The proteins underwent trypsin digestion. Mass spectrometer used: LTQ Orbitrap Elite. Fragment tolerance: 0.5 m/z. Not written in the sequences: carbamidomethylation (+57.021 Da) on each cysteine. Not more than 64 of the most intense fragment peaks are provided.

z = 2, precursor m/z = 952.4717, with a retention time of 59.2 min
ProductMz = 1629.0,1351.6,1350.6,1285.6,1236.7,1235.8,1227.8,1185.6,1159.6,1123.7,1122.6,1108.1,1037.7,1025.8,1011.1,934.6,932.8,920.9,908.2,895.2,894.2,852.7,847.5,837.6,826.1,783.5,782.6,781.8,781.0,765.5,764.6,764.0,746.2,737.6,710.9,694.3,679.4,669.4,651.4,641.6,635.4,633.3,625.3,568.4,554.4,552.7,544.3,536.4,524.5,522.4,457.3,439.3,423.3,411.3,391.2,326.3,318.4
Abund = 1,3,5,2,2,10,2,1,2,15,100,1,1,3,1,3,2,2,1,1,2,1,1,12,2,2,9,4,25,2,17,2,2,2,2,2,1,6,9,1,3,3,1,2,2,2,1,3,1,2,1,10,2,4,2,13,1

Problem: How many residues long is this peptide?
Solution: A total of 17 residues.

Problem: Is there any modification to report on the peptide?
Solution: No, none.

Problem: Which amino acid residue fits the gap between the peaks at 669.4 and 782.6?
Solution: A residue mass of 113.1, that of leucine or isoleucine (L/I), matches the observed gap of 113.2.

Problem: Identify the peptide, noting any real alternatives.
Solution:
  ETLPLDIPAPYTAMDEK [99%]

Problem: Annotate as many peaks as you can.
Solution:
1122.6 → y10
781.0 → y14++
764.6 → b7-H2O
1123.7 → y10 iso1
326.3 → b3-H2O
837.6 → y15++
1235.8 → y11
782.6 → b7
651.4 → b6-H2O
669.4 → b6
1350.6 → y12
1351.6 → y12 iso1
1025.8 → y9
536.4 → b5-H2O
694.3 → y6
1236.7 → y11 iso1
765.5 → b7-H2O iso1
783.5 → b7 iso1

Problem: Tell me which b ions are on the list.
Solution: b6 and b7.